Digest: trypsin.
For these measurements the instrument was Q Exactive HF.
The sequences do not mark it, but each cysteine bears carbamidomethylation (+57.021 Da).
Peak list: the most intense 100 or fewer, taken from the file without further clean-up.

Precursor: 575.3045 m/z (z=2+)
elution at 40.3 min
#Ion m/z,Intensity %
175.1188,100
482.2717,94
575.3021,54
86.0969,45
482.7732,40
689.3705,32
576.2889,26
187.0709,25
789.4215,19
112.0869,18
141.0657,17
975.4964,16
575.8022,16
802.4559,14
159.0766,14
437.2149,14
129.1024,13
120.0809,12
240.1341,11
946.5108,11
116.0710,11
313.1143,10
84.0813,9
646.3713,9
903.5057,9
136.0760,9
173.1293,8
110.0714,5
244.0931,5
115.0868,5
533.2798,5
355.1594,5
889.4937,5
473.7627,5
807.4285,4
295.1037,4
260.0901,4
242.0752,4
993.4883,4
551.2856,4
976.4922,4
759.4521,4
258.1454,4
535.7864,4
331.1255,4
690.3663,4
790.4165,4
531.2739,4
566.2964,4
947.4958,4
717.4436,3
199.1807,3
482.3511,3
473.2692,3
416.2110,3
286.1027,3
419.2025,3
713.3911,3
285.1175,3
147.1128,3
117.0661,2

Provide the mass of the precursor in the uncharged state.
Take the m/z, subtract 1.00728, multiply what remains by 2, and you get 1148.594 Da.

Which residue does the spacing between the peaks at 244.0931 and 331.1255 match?
With a residue mass of 87.0320, serine (S) matches the gap of 87.0324.

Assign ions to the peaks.
y1+	175.1188
y3+	437.2149
y8++	482.2717
b2+	187.0709
b3+	244.0931
b4+	331.1255
b7+	713.3911
b9+	975.4964
y3-H2O+	419.2025
y5-NH3+	689.3705
y6-NH3+	802.4559
y7-NH3+	889.4937
y8-NH3+	946.5108
y8-H2O++	473.2692
y8-NH3++	473.7627
y9-NH3++	531.2739
b4-H2O+	313.1143
a2+	159.0766
a9+	947.4958
precursor-H2O++	566.2964
precursor++	575.3021
int GSL-H2O	240.1341
int DGS-H2O	242.0752
int GSL	258.1454
int DGS	260.0901
immonium L/I	86.0969
immonium R-NH3	112.0869
immonium F	120.0809
y8++ 13C	482.7732
precursor++ 13C	575.8022
b9+ 13C	976.4922

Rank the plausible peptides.
ADGSLIRFDR
Posterior probability: 0.95

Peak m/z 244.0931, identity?
The annotation at m/z 244.0931 is b3+, which stands for the first 3 residues (ADG), charge 1+.

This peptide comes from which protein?
Large ribosomal subunit protein uL14 (rplN, A0A1I7NCR9, Hyphomicrobium facile), residues 72 to 81.

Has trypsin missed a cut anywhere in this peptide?
Missed cleavages: 1; C-terminal to R7.

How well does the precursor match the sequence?
Expected m/z 575.3042; deviation +0.5 ppm.